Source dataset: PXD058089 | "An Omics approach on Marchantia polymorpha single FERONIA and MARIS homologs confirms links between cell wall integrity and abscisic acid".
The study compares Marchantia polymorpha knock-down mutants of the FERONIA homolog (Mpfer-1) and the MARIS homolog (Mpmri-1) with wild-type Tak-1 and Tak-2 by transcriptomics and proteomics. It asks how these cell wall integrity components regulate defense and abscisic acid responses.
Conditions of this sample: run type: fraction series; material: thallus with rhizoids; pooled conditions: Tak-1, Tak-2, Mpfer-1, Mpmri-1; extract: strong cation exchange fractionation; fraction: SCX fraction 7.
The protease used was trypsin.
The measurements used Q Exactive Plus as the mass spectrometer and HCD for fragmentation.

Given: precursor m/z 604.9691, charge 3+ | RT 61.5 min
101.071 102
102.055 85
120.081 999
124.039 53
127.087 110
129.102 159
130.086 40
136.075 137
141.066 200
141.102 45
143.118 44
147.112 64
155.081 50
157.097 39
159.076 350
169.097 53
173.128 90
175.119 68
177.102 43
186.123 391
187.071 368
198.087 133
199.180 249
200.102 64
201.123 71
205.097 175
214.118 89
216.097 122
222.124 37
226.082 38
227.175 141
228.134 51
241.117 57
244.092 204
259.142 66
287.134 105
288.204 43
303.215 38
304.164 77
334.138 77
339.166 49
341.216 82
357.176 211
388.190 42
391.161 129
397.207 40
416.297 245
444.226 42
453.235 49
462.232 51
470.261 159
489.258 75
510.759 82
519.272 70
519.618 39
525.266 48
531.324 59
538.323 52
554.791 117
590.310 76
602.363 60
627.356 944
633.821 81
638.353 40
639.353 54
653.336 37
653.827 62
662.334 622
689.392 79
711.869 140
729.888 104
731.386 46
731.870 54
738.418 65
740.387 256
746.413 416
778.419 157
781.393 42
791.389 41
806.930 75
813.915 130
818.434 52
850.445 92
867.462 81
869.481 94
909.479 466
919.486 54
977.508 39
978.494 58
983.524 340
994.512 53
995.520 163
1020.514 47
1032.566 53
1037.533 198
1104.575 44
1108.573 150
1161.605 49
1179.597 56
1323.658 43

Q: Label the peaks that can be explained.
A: 147.11 is y1 +K; 303.22 is y2 +R; 416.30 is y3 +L; 531.32 is y4 +D; 602.36 is y5 +A; 689.39 is y6 +S; 746.41 is y7 +G; 909.48 is y8 +Y; 1037.53 is y9 +Q; 519.27 is y9++; 1108.57 is y10 +A; 554.79 is y10++; 1179.60 is y11 +A; 590.31 is y11++; 633.82 is y12++ +S; 1323.66 is y13 +G; 662.33 is y13++; 711.87 is y14++ +V; 740.39 is y15++ +G; 813.92 is y16++ +F; 187.07 is b2 +GE; 334.14 is b3 +F; 391.16 is b4 +G; 129.10 is y1-H2O; 130.09 is y1-NH3; 1020.51 is y9-NH3; 510.76 is y9-NH3++; 1161.61 is y11-H2O; 653.34 is y13-H2O++; 653.83 is y13-NH3++; 731.87 is y15-NH3++; 159.08 is a2; 157.10 is internal GV; 177.10 is internal FG-CO; 198.09 is internal GSA-H2O; 200.10 is internal AQ; 205.10 is internal FG; 216.10 is internal GSA; 287.13 is internal GSAA; 304.16 is internal FGV; 101.07 is immonium Q; 102.06 is immonium E; 120.08 is immonium F; 136.08 is immonium Y

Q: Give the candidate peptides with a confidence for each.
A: GEFGVGSAAQYGSADLRK
Confidence: confident
Likely co-fragmented peptide: NVQEVLQSYK (2+), giving 214.12 is b2; 397.21 is y3; 525.27 is y4; 638.35 is y5; 994.51 is y8